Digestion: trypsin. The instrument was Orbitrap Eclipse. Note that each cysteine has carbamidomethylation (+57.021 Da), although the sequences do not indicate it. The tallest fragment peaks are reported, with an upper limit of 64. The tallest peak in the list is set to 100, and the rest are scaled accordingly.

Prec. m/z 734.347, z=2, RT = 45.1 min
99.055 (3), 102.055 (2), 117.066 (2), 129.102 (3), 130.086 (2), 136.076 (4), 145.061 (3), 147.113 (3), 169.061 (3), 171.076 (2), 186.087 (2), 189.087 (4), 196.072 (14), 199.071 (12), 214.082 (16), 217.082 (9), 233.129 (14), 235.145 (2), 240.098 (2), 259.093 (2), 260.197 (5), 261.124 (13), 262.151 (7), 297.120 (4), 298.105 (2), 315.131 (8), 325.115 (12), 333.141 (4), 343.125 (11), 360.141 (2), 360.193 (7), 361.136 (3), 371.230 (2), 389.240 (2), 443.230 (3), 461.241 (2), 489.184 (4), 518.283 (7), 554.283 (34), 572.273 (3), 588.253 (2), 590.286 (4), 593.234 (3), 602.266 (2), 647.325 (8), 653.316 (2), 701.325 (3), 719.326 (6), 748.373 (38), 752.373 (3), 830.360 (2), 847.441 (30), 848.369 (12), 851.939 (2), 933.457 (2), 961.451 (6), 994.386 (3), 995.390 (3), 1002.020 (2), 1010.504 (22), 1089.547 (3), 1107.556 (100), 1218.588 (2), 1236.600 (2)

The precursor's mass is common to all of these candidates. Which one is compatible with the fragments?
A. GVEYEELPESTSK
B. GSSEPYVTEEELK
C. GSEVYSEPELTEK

B - GSSEPYVTEEELK.

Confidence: secure
What each peak is:
102.055: imm(E)
117.066: a2
129.102: y1-H2O
130.086: y1-NH3
136.076: imm(Y)
145.061: b2
147.113: y1
189.087: int(SE-CO)
199.071: int(SE-H2O)
214.082: b3-H2O
217.082: int(SE)
233.129: int(PY-CO)
259.093: int(EE)
260.197: y2
261.124: int(PY)
333.141: a4
343.125: b4-H2O
360.141: int(TEE)
360.193: int(PYV)
361.136: b4
371.230: y3-H2O
389.240: y3
461.241: int(PYVT)
489.184: int(TEEE)
518.283: y4
554.283: y9++
590.286: int(PYVTE)
647.325: y5
653.316: y11-H2O++
719.326: int(PYVTEE)
748.373: y6
847.441: y7
1010.504: y8
1089.547: y9-H2O
1107.556: y9
1218.588: y10-H2O
1236.600: y10